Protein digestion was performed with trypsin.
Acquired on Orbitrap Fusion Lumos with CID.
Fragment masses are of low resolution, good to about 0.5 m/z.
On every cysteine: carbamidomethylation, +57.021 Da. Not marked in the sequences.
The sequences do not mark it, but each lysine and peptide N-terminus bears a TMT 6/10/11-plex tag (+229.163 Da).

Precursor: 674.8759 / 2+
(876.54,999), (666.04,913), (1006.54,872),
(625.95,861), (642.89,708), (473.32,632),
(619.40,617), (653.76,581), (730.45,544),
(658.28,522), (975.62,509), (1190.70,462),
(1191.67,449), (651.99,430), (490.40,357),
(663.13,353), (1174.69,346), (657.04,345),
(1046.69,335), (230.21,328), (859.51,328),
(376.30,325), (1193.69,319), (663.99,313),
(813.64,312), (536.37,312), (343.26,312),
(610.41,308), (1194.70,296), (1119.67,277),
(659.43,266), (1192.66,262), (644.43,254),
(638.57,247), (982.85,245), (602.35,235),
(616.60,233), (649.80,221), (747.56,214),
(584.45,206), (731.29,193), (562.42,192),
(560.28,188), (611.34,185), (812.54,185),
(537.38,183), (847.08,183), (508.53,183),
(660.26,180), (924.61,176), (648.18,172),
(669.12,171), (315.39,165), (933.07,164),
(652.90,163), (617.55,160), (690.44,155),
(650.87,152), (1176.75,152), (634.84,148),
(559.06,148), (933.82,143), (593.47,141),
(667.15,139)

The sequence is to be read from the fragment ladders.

Taking the precursor at m/z 674.8759 with its charge of 2+, we get a neutral mass of 1347.737 Da.

y-ion ladder, read starting at the C-terminus, from H2O plus a proton (19.018):
y ion 473.32: +454.30 = perhaps K(+229.16) + P (order unknown)
y ion 602.35: +129.03 = E
y ion 730.45: +128.10 = Q
y ion 859.51: +129.06 = E
y ion 1006.54: +147.03 = F
Delta mass, final y ion to intact peptide (MH+): 342.20 = L/I with the terminal +229.16

b series, N-terminal residue first, counted from a proton (1.007):
b1 343.26: +342.25 = L/I with the terminal +229.16
b2 490.40: +147.14 = F
b3 619.40: +129.00 = E
b4 747.56: +128.16 = Q
b5 876.54: +128.98 = E
b6 975.62: +99.08 = V
b7 1046.69: +71.07 = A
b8 1174.69: +128.00 = Q
Subtract the last b ion from the whole peptide (MH+, less water): 156.04 = R

LFEQEVAQR, calculated mass 1347.735 Da, is the peptide that was matched. The mass differences alone cannot distinguish L from I.

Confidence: very high
Peak annotations: 315.39 a1+; 343.26 b1+; 473.32 y4+; 490.40 b2+; 602.35 y5+; 619.40 b3+; 666.04 precursor-H2O++; 730.45 y6+; 731.29 y6+ isotope; 747.56 b4+; 859.51 y7+; 876.54 b5+; 975.62 b6+; 1006.54 y8+; 1046.69 b7+; 1174.69 b8+